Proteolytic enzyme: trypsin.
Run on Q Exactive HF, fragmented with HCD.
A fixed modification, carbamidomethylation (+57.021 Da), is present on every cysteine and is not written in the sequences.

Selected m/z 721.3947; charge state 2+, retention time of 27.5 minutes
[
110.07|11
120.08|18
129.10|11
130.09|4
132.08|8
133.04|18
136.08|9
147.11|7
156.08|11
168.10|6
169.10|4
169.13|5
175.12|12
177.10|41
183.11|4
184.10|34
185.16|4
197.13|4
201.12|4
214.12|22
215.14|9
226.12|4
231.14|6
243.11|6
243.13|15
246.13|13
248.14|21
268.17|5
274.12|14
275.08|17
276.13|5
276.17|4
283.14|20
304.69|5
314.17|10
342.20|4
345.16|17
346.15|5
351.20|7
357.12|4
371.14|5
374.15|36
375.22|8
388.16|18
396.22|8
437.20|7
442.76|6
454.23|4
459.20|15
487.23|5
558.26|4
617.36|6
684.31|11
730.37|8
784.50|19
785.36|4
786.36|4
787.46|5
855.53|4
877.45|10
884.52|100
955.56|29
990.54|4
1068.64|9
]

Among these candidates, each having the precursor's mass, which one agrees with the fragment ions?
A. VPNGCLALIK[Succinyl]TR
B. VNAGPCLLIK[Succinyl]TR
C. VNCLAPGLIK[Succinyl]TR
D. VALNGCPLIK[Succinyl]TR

C = VNCLAPGLIK[Succinyl]TR. Matched b and y ions stand at 4 for A, 4 for B, 12 for C and 3 for D.

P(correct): 99%
Ion assignments:
133.04 C(cam) immonium
175.12 y1
214.12 b2
226.12 int APG
268.17 int PGL
276.17 y2
345.16 int CLA
346.15 a3
357.12 b3-17
374.15 b3
388.16 int NCL
442.76 y7^2
459.20 int NCLA
487.23 b4
558.26 b5
617.36 y4
787.46 y6
884.52 y7
955.56 y8
1068.64 y9